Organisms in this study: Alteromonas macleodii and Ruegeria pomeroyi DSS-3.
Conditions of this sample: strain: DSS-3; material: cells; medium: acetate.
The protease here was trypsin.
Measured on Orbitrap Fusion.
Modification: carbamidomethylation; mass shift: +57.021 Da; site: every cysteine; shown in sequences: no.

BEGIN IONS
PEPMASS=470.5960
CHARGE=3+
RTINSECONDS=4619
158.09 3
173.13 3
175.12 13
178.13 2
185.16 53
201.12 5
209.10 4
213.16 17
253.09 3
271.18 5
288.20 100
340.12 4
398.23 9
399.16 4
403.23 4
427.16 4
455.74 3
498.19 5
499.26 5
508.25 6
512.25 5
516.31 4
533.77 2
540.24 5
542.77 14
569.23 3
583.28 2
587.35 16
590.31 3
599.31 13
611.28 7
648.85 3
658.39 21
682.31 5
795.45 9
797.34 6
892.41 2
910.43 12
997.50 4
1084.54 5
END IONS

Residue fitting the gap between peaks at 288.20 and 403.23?
The difference is 115.03, which corresponds to aspartate (D), residue mass 115.03.

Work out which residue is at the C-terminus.
R, that is, arginine.

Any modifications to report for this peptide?
No, nothing to report.

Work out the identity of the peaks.
175.12 is y1, 288.20 is y2, 403.23 is y3, 516.31 is y4, 587.35 is y5, 658.39 is y6, 795.45 is y7, 398.23 is y7^2+, 455.74 is y8^2+, 997.50 is y9, 499.26 is y9^2+, 1084.54 is y10, 542.77 is y10^2+, 599.31 is y11^2+, 648.85 is y12^2+, 213.16 is b2, 158.09 is y1-NH3, 271.18 is y2-NH3, 533.77 is y10-H2O^2+, 590.31 is y11-H2O^2+, 185.16 is a2, 173.13 is int(LS-CO), 201.12 is int(LS), 209.10 is int(HA), 253.09 is int(DH), 340.12 is int(SDH), 427.16 is int(SSDH)

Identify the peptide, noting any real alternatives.
IVLSSDHAAIDLR
P(correct): 99%
Alternative assignments: none close

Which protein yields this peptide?
Ribose 5-phosphate isomerase B (rpiB, Q5LNM3, Ruegeria pomeroyi), residues 7 to 19.

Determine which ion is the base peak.
You are looking at y2 at m/z 288.20, which corresponds to the last 2 residues (LR), charge 1+.

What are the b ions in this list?
b2.

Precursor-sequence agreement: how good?
Referenced to the computed m/z of 470.5964, the error is -0.9 ppm.